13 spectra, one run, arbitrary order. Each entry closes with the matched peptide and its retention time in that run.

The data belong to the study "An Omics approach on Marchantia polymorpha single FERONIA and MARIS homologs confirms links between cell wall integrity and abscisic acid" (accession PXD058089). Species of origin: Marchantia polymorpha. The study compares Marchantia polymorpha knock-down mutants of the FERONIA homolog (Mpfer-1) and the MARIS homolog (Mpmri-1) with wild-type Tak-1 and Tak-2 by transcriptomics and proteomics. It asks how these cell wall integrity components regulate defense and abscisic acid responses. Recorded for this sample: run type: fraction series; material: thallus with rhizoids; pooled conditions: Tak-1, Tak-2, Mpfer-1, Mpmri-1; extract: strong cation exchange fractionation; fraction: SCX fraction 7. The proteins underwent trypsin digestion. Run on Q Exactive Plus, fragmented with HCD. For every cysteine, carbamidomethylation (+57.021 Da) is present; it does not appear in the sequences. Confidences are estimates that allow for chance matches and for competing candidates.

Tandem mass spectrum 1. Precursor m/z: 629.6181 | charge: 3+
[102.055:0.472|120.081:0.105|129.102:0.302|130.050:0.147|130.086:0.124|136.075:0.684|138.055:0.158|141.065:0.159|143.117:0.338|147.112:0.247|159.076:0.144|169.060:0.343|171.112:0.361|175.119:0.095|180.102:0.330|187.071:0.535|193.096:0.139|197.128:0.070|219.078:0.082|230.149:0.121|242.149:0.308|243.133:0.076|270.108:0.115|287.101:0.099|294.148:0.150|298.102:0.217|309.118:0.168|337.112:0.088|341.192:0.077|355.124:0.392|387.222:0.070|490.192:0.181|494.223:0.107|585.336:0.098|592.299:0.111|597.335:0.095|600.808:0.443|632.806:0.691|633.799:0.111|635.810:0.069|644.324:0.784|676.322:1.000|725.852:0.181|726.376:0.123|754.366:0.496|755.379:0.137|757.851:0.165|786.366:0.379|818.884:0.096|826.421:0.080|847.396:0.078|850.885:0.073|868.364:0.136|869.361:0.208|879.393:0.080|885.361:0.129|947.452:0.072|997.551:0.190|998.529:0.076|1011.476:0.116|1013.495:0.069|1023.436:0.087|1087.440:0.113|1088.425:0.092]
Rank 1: EGEGYSPRPGGSFNSAM(+15.99)K (very high, 99%)
Interpreted peaks: 676.32: y13++ | 644.32: y13-CH4SO++ | 632.81: y12++ | 136.08: imm Y | 187.07: b2 | 754.37: y15-CH4SO++ | 102.06: a1 | 600.81: y12-CH4SO++ | 355.12: b4-H2O | 786.37: y15++ | 169.06: b2-H2O | 129.10: y1-H2O | 147.11: y1 | 298.10: b3-H2O | 725.85: y14-CH4SO++ | 757.85: y14++ | 294.15: y2 | 159.08: a2 | 130.09: y1-NH3 | 230.15: y2-CH4SO | 120.08: imm F | 818.88: y16-CH4SO++ | 219.08: int. AM(+15.99) | 879.39: y17++ | 847.40: y17-CH4SO++ | 341.19: int. SPR | 850.89: y16++ | 947.45: y10-CH4SO
RT (min): 37.2

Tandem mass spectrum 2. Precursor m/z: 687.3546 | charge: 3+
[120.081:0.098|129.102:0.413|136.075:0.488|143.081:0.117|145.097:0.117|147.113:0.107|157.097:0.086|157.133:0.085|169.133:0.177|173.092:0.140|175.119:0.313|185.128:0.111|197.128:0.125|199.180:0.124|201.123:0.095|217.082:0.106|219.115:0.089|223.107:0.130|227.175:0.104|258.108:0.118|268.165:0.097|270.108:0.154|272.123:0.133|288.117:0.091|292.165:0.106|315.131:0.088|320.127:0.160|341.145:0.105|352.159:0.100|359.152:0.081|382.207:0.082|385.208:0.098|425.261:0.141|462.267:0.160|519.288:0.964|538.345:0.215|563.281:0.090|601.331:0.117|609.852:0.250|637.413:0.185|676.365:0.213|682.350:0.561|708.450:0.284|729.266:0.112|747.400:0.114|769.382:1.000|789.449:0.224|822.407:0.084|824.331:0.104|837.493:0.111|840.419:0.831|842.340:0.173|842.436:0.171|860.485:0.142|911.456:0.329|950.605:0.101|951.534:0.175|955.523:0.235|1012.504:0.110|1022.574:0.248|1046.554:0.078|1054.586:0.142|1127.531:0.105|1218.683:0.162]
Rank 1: SPDDQEGIPVANEAVIHIR (very high, 99%)
Interpreted peaks: 175.12: y1 | 708.45: y6 | 609.85: y11++ | 1022.57: y9 | 538.35: y4 | 637.41: y5 | 951.53: y8 | 1218.68: y11 | 425.26: y3 | 272.12: a3 | 601.33: y11-NH3++ | 729.27: b7 | 837.49: y7 | 268.17: int. GIP | 315.13: int. QEG | 157.10: a2 | 382.21: int. PVAN
RT (min): 76.2

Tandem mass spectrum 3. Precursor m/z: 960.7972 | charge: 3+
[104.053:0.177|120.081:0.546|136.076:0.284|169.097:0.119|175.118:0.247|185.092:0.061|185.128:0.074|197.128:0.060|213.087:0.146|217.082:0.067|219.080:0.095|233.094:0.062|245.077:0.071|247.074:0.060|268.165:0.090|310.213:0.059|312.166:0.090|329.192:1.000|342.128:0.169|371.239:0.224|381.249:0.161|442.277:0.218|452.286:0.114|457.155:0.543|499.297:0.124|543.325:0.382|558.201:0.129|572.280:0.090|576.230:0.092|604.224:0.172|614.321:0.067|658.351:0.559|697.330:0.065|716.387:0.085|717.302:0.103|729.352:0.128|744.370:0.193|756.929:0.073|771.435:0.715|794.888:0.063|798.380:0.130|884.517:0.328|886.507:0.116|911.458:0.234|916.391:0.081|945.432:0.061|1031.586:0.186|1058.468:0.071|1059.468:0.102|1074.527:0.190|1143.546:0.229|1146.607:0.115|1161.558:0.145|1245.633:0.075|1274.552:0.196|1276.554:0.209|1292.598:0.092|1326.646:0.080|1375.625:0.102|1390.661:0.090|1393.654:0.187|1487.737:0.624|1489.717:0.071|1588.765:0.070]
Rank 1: APVLAEGCLYSMTPDEDFIIDTLPGR (very high, 99%)
Interpreted peaks: 329.19: y3 | 771.44: y7 | 1487.74: y13 | 658.35: y6 | 120.08: imm F | 457.16: int. PDED | 543.33: y5 | 884.52: y8 | 136.08: imm Y | 175.12: y1 | 911.46: b9 | 1143.55: b11-H2O | 442.28: y4 | 744.37: y13++ | 1074.53: b10 | 1393.65: b13 | 1031.59: y9 | 104.05: imm M | 604.22: int. PDEDF | 342.13: int. PDE | 381.25: b4 | 213.09: int. PD | 1161.56: b11 | 798.38: b8 | 169.10: b2 | 1146.61: y10 | 452.29: b5 | 717.30: int. PDEDFI | 1375.63: b13-H2O | 219.08: int. SM | 1292.60: b12 | 268.17: b3 | 312.17: y3-NH3 | 185.13: int. LA | 245.08: int. DE | 217.08: int. DT | 794.89: y14++ | 233.09: int. MT | 185.09: int. PD-CO | 197.13: int. PV | 310.21: int. PVL
RT (min): 96.6

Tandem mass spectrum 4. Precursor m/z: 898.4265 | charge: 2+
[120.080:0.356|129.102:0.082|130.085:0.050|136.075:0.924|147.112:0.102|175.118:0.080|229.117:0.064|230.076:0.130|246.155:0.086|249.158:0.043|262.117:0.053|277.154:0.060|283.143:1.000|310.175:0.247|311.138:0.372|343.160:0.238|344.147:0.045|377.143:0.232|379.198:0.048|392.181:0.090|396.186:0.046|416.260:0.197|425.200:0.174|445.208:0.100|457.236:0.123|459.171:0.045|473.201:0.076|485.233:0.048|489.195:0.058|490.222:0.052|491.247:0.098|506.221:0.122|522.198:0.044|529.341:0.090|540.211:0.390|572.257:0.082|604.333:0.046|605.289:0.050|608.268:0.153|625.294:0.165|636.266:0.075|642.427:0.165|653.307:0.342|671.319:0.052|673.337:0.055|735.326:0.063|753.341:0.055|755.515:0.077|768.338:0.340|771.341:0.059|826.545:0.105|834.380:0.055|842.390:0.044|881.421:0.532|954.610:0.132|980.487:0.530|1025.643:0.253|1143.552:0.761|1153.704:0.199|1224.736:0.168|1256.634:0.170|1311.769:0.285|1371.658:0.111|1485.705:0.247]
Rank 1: YFNDLYVLDLDDYK (very high, 99%)
Interpreted peaks: 283.14: a2 | 136.08: imm Y | 881.42: y7 | 980.49: y8 | 540.21: b4 | 311.14: b2 | 120.08: imm F | 653.31: y5 | 768.34: y6 | 1485.71: y12 | 310.18: y2 | 343.16: int. NDL | 377.14: int. FND | 425.20: y3 | 230.08: int. ND | 506.22: int. NDLY | 1371.66: b11 | 147.11: y1 | 491.25: int. DLYV | 392.18: int. DLY | 129.10: y1-H2O | 636.27: b5-NH3 | 229.12: int. DL | 277.15: int. LY | 262.12: int. FN | 130.09: y1-NH3 | 459.17: int. DLDD | 522.20: b4-H2O | 249.16: int. LY-CO
Likely co-fragmented peptide: AEGGGLSAQAQAILLGIAR, 2+, precursor 898.51. Ions: 175.12: y1 | 246.16: y2 | 416.26: y4 | 485.23: b6 | 529.34: y5 | 642.43: y6 | 755.52: y7 | 826.55: y8 | 954.61: y9 | 1025.64: y10 | 1153.70: y11 | 1224.74: y12 | 1311.77: y13
RT (min): 92.0

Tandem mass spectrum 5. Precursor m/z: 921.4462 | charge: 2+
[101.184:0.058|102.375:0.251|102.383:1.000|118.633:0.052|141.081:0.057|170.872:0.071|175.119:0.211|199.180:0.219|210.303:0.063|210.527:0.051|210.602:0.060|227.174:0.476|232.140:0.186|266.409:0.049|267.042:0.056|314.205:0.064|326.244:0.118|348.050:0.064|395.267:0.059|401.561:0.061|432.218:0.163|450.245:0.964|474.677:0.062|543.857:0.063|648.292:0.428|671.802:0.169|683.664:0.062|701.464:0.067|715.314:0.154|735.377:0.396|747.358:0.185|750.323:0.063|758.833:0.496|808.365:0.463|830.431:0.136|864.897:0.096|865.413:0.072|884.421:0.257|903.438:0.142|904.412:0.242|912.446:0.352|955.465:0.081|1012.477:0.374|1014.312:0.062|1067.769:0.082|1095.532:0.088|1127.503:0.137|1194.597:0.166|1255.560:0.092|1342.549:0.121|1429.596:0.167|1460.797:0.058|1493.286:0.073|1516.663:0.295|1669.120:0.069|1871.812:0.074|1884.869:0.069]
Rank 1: LLVSSSQDGAHVSEAEGR (high, 90%)
Interpreted peaks: 758.83: y15++ | 227.17: b2 | 808.37: y16++ | 648.29: y6 | 1012.48: y10 | 912.45: prec-H2O++ | 1516.66: y15 | 884.42: y8 | 199.18: a2 | 175.12: y1 | 232.14: y2 | 747.36: y7 | 671.80: y13++ | 1194.60: b12 | 432.22: y4 | 715.31: y14++ | 1127.50: y11 | 830.43: b8 | 326.24: b3 | 864.90: y17++ | 1255.56: y12 | 1095.53: b11 | 955.47: y9 | 750.32: y15-NH3++ | 395.27: b4-H2O
RT (min): 42.7

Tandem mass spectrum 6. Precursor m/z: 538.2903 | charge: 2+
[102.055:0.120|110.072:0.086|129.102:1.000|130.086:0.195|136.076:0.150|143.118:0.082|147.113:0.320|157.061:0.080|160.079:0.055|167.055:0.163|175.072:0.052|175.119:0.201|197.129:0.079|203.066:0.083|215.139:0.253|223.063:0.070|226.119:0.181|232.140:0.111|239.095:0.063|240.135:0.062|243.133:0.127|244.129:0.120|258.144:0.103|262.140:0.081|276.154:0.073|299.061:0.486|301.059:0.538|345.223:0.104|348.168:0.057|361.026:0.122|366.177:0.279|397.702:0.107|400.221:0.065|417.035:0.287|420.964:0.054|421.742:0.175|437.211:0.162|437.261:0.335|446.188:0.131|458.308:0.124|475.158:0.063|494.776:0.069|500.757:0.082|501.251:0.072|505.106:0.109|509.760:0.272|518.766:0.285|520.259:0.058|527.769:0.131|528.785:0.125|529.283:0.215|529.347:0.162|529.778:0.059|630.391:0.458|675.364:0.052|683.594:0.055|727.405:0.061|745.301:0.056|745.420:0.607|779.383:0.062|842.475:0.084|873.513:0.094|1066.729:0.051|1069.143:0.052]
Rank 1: SDKDTAILGR (very high, 99%)
Interpreted peaks: 745.42: y7 | 630.39: y6 | 437.26: y8++ | 529.28: prec-H2O++ | 175.12: y1 | 529.35: y5 | 446.19: b4 | 458.31: y4 | 232.14: y2 | 345.22: y3 | 873.51: y8 | 203.07: b2 | 494.78: y9++ | 727.41: y7-H2O | 529.78: prec-NH3++ | 175.07: a2
RT (min): 27.4

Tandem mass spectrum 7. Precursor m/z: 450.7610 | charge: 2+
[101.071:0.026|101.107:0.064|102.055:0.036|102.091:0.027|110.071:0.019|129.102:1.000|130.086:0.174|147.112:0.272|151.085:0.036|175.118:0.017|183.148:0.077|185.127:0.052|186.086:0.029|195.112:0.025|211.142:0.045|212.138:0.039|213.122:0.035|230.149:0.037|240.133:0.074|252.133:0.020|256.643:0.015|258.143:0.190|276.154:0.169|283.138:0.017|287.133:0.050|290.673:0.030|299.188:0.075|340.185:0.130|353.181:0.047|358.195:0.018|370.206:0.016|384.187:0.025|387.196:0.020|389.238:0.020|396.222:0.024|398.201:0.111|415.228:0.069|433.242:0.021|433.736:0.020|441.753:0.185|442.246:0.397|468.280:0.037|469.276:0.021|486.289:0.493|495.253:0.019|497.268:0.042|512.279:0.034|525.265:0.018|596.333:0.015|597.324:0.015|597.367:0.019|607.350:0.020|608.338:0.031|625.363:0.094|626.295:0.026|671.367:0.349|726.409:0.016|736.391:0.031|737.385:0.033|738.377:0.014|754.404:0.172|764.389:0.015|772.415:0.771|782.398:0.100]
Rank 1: KTGQPIEK (very high, 99%)
Interpreted peaks: 129.10: y1-H2O | 772.42: y7 | 486.29: y4 | 442.25: prec-NH3++ | 671.37: y6 | 147.11: y1 | 258.14: y2-H2O | 441.75: prec-H2O++ | 130.09: y1-NH3 | 754.40: b7 | 276.15: y2 | 340.19: int. PIE | 398.20: b4-NH3 | 625.36: b6 | 183.15: int. PI-CO | 415.23: b4 | 101.11: a1 | 287.13: int. TGQ | 211.14: int. PI | 212.14: b2-H2O | 230.15: b2 | 468.28: y4-H2O | 102.06: imm E | 213.12: b2-NH3 | 512.28: b5 | 737.39: b7-NH3 | 608.34: b6-NH3 | 736.39: b7-H2O | 186.09: int. GQ | 101.07: imm Q | 384.19: int. TGQP | 396.22: int. GQPI | 607.35: b6-H2O | 389.24: y3 | 597.37: a6 | 495.25: b5-NH3 | 283.14: int. GQP | 726.41: a7 | 597.32: y5-NH3 | 596.33: y5-H2O | 256.64: b5++
RT (min): 0.0

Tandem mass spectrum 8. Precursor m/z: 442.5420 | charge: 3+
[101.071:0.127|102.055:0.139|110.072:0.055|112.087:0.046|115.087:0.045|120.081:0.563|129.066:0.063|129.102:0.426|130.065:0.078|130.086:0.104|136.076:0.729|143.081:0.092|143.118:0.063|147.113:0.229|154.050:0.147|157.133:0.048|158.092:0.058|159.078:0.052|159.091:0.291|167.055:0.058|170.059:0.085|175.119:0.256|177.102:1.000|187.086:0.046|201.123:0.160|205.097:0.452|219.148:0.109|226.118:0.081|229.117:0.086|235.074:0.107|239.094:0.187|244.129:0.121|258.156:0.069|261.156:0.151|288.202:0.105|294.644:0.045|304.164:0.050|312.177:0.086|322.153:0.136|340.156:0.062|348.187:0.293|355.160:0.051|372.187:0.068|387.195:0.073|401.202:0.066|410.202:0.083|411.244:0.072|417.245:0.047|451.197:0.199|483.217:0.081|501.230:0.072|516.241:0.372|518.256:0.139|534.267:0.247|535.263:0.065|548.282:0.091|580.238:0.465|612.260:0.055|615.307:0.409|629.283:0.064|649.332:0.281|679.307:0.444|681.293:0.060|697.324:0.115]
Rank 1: KDQEQYWSNK (very high, 99%)
Interpreted peaks: 136.08: imm Y | 129.10: y1-H2O | 348.19: y3 | 159.09: imm W | 534.27: y4 | 147.11: y1 | 261.16: y2 | 102.06: imm E | 101.07: imm Q | 244.13: b2 | 697.32: y5 | 130.09: y1-NH3 | 226.12: b2-H2O | 483.22: b4-H2O | 501.23: b4 | 372.19: b3 | 629.28: b5 | 612.26: b5-NH3 | 355.16: b3-NH3
RT (min): 25.4

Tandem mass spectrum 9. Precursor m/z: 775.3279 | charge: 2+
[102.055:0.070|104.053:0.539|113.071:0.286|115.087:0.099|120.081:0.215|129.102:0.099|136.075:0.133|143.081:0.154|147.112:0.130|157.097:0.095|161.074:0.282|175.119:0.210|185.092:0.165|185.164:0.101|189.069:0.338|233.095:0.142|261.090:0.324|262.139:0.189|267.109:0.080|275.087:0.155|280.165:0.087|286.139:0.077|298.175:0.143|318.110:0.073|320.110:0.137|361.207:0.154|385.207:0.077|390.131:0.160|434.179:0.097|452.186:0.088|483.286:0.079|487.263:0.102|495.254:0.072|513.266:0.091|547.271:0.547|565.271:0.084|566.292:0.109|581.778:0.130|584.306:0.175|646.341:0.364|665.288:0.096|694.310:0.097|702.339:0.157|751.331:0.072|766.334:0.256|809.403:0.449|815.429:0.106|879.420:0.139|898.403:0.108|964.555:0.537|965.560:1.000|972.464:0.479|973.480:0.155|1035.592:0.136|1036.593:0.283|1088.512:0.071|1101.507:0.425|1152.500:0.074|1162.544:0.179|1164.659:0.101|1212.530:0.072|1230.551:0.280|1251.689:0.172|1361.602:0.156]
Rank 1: GMMEEYYVGEVDK (very high, 99%)
Interpreted peaks: 547.27: y5 | 104.05: imm M | 972.46: y8 | 809.40: y7 | 1101.51: y9 | 646.34: y6 | 189.07: b2 | 261.09: int. ME | 161.07: a2 | 1230.55: y10 | 262.14: y2 | 390.13: int. MEE | 1361.60: y11 | 361.21: y3 | 233.10: int. ME-CO | 320.11: b3 | 136.08: imm Y | 147.11: y1 | 129.10: y1-H2O | 157.10: int. VG | 286.14: int. VGE | 385.21: int. VGEV | 1212.53: y10-H2O | 102.06: imm E
Likely co-fragmented peptide: EHNALEGFSGQDSALTEM(+15.99)VDR, 3+, precursor 774.68. Ions: 175.12: y1 | 267.11: b2 | 452.19: b4 | 565.27: b5 | 665.29: y5 | 694.31: b6 | 751.33: b7 | 766.33: y6 | 879.42: y7 | 898.40: b8
RT (min): 73.2

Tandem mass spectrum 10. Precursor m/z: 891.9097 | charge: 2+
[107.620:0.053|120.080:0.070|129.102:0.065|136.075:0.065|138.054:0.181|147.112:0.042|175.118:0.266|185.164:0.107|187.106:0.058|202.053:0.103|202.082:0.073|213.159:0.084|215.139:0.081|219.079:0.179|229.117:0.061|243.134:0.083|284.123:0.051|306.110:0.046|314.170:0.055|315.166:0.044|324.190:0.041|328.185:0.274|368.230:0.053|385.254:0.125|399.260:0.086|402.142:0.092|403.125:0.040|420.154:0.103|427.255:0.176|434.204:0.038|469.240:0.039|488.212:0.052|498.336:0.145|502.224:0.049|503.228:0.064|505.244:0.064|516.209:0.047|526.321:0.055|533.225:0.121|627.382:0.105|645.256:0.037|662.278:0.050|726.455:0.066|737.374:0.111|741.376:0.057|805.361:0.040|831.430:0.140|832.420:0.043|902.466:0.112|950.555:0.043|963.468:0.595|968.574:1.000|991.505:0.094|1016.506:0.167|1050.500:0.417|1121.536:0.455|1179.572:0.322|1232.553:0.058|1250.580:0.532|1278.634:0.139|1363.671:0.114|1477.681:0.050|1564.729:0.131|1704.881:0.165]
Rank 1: AM(+15.99)SNIEASPEGFNMLR (very high, 99%)
Interpreted peaks: 963.47: y8 | 1250.58: y11 | 1121.54: y10 | 1050.50: y9 | 175.12: y1 | 219.08: b2 | 1564.73: y14 | 1363.67: y12 | 737.37: y6 | 420.15: b4 | 402.14: b4-H2O | 243.13: int. IE | 215.14: int. IE-CO | 202.08: int. SN | 120.08: imm F | 314.17: int. IEA | 284.12: int. PEG | 662.28: b6 | 516.21: b5-NH3 | 306.11: b3 | 315.17: int. SNI | 403.13: b4-NH3 | 469.24: b5-CH4SO | 645.26: b6-NH3
RT (min): 76.8

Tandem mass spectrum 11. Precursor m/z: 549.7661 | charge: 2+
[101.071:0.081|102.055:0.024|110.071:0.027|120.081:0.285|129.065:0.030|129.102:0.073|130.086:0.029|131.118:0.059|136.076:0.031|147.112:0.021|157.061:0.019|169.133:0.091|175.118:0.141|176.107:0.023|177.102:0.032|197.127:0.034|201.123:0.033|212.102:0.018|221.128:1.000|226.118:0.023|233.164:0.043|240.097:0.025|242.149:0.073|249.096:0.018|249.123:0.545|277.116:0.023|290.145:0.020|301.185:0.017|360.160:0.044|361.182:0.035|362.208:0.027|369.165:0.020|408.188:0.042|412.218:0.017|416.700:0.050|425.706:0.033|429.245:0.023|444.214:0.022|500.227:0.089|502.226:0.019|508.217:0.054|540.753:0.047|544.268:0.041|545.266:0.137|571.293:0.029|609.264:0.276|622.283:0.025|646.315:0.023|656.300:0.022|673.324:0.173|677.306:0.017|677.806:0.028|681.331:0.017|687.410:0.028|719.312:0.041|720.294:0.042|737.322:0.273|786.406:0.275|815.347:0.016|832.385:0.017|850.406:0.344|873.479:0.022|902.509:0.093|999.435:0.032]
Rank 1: TFLQTM(+15.99)ADR (very high, 99%)
Interpreted peaks: 221.13: a2 | 249.12: b2 | 850.41: y7 | 120.08: imm F | 609.26: y5 | 786.41: y7-CH4SO | 737.32: y6 | 673.32: y6-CH4SO | 175.12: y1 | 545.27: y5-CH4SO | 101.07: imm Q | 242.15: int. LQ | 508.22: y4 | 416.70: y7-H2O++ | 540.75: prec-H2O++ | 360.16: y6-H2O++ | 720.29: y6-NH3 | 719.31: y6-H2O | 361.18: y3 | 425.71: y7++ | 362.21: b3 | 369.17: y6++ | 290.15: y2
Likely co-fragmented peptide: FEQYGNDLHDQGPK, 3+, precursor 549.92. Ions: 147.11: y1 | 277.12: b2 | 301.19: y3 | 429.25: y4 | 544.27: y5 | 681.33: y6
RT (min): 40.2

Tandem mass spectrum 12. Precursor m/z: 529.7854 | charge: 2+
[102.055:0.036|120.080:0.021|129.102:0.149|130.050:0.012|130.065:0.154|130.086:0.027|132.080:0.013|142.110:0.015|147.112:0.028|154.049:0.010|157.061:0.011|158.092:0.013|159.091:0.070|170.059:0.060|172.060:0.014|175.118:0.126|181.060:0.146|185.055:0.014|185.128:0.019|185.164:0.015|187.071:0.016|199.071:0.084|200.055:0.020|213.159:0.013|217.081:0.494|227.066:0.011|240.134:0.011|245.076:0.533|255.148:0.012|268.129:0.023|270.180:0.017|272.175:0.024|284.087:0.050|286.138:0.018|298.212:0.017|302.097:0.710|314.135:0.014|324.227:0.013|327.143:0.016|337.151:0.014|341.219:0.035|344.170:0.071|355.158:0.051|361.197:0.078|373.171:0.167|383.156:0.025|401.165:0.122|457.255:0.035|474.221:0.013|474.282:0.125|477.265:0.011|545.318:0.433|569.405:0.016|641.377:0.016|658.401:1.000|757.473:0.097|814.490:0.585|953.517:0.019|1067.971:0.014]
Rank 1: DEGVIALWR (very high, 99%)
Interpreted peaks: 658.40: y5 | 302.10: b3 | 814.49: y7 | 245.08: b2 | 217.08: a2 | 545.32: y4 | 373.17: a4 | 175.12: y1 | 474.28: y3 | 401.17: b4 | 757.47: y6 | 361.20: y2 | 344.17: y2-NH3 | 159.09: imm W | 284.09: b3-H2O | 102.06: imm E | 341.22: int. GVIA | 457.26: y3-NH3 | 383.16: b4-H2O | 268.13: int. EGV-H2O | 185.13: int. IA | 286.14: int. EGV | 270.18: int. GVI | 298.21: int. IAL | 187.07: int. EG | 641.38: y5-NH3 | 185.16: int. VI-CO | 213.16: int. VI | 158.09: y1-NH3 | 227.07: b2-H2O
RT (min): 82.5

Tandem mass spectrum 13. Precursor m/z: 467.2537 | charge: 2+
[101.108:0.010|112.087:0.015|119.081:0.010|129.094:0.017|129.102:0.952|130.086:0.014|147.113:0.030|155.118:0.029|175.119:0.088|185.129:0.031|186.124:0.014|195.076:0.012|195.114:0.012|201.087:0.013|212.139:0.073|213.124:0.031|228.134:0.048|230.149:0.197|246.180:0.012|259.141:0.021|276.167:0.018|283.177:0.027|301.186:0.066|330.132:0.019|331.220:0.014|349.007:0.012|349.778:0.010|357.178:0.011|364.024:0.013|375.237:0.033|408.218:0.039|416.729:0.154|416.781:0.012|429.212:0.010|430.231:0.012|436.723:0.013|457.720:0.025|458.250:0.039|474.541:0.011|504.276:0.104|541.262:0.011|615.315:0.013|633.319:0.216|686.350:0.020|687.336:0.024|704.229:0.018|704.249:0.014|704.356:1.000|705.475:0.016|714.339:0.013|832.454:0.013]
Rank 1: TKAEEVTR (very high, 99%)
Interpreted peaks: 704.36: y6 | 633.32: y5 | 230.15: b2 | 416.73: y7++ | 504.28: y4 | 175.12: y1 | 212.14: b2-H2O | 301.19: b3 | 408.22: y7-NH3++ | 458.25: prec-H2O++ | 375.24: y3 | 213.12: b2-NH3 | 283.18: b3-H2O | 687.34: y6-NH3 | 259.14: y2-NH3 | 686.35: y6-H2O | 330.13: int. AEE | 276.17: y2 | 112.09: imm R-NH3 | 201.09: int. AE | 615.32: y5-H2O | 832.45: y7 | 430.23: b4 | 541.26: b5-H2O | 101.11: imm K
RT (min): 3.5